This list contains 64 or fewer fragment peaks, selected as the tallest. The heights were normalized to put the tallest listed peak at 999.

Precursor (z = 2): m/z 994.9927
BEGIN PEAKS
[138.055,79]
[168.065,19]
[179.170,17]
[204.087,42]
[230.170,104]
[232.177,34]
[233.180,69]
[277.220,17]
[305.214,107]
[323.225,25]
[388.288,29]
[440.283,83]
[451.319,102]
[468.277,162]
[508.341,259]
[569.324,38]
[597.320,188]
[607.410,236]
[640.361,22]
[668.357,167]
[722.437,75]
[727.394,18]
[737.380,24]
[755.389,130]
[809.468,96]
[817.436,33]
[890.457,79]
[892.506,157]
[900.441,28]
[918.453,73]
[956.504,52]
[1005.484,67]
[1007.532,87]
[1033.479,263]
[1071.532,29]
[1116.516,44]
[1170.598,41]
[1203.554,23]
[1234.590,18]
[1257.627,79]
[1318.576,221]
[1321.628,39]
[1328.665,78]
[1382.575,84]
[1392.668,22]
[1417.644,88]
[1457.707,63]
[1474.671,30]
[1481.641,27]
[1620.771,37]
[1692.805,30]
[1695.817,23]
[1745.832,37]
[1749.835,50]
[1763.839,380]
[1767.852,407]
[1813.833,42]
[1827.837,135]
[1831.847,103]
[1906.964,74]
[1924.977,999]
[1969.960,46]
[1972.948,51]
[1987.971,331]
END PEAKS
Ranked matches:
  [TMTpro]-YEASYDM[Oxidation]SDVGK[TMTpro] 0.99
PTMs: a TMTpro tag on the N-terminus, oxidation on M7 and a TMTpro tag on K12
Calculated mass: 1987.9694 Da
Explained intensity: 51%
Measured neutral mass: 1987.971 Da
Fragment matches:
whole tag: 305.214
a1: 440.283
y1: 451.319
b1: 468.277
y2: 508.341
a2: 569.324
b2: 597.320
y3: 607.410
a3: 640.361
b3: 668.357
y4: 722.437
a4: 727.394
b4-H2O: 737.380
b4: 755.389
y5: 809.468
a5: 890.457
y6-CH4SO: 892.506
b5-H2O: 900.441
b5: 918.453
y6: 956.504
a6: 1005.484
y7-CH4SO: 1007.532
b6: 1033.479
y7: 1071.532
b7-CH4SO: 1116.516
y8-CH4SO: 1170.598
b8-CH4SO: 1203.554
y8: 1234.590
y9-CH4SO: 1257.627
b9-CH4SO: 1318.576
y9: 1321.628
y10-CH4SO: 1328.665
b9: 1382.575
y10: 1392.668
b10-CH4SO: 1417.644
y11-CH4SO: 1457.707
b11-CH4SO: 1474.671
b10: 1481.641

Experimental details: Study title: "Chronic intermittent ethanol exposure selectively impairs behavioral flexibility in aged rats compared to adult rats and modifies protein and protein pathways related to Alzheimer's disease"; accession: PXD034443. The sample derives from Rattus norvegicus. The sample: material: hippocampus; time: aged (70 weeks old at start); tmt mix: ethanol gavage and water gavage rats; fraction: 19. The proteins were cleaved with trypsin. The data come from Q Exactive HF.